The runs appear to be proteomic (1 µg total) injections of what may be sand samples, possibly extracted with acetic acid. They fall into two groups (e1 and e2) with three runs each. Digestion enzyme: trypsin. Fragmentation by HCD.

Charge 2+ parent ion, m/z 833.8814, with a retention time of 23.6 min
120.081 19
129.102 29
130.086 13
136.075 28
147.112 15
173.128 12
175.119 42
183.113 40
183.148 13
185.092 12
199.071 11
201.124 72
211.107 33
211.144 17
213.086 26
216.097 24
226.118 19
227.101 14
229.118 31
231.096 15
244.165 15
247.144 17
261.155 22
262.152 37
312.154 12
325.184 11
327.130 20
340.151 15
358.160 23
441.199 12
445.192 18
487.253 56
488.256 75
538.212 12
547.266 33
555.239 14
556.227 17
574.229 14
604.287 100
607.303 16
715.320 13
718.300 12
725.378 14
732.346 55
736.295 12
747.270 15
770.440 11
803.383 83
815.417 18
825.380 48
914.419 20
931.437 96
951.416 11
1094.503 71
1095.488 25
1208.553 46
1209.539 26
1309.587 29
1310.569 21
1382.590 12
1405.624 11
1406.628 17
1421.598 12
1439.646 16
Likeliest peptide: EVETNYQAQGPSGMR
Estimated probability: 99%
Mods: none; Elemental formula: C68H107N21O26S; Precursor error: +3.9 ppm; Observed mass: 1665.748 Da; Residues the ladder does not order: E1-V2, P11-M14
What each peak is: 136.075 imm Y, 175.119 y1, 185.092 int. PS, 201.124 a2, 211.107 b2-H2O, 213.086 int. ET-H2O, 216.097 int. TN, 229.118 b2, 231.096 int. ET, 340.151 b3-H2O, 358.160 b3, 441.199 b4-H2O, 547.266 y5, 555.239 b5-H2O, 556.227 b5-NH3, 604.287 y6, 715.320 y7-NH3, 718.300 b6-H2O, 732.346 y7, 803.383 y8, 914.419 y9-NH3, 931.437 y9, 1094.503 y10, 1208.553 y11, 1309.587 y12, 1421.598 y13-NH3